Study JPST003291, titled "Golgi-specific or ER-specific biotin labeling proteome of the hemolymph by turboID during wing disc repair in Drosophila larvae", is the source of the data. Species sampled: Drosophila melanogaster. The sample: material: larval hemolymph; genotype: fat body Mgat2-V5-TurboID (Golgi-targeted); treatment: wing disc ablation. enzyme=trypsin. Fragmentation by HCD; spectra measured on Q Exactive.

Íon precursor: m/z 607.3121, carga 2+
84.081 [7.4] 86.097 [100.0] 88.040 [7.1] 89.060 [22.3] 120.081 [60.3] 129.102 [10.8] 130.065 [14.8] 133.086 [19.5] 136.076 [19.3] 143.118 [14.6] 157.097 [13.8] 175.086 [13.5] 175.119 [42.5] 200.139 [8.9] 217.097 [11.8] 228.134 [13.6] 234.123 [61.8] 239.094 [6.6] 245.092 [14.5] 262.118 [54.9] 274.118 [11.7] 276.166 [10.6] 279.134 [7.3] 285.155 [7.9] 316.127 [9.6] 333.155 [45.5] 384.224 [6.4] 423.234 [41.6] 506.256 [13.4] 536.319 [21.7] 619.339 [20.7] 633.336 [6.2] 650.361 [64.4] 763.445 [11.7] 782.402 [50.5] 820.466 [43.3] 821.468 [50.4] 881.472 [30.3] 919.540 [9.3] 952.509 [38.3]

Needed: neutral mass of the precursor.
The value is 1212.610 Da, the product of (m/z − 1.00728) and 2.

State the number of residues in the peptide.
The peptide is 10 residues long.

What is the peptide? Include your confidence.
NFAVYLTTER - very strong, 99%

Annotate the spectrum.
86.097 = immonium L/I | 120.081 = immonium F | 136.076 = immonium Y | 175.119 = y1 | 234.123 = a2 | 245.092 = b2-NH3 | 262.118 = b2 | 316.127 = b3-NH3 | 333.155 = b3 | 506.256 = y4 | 619.339 = y5 | 782.402 = y6 | 881.472 = y7 | 952.509 = y8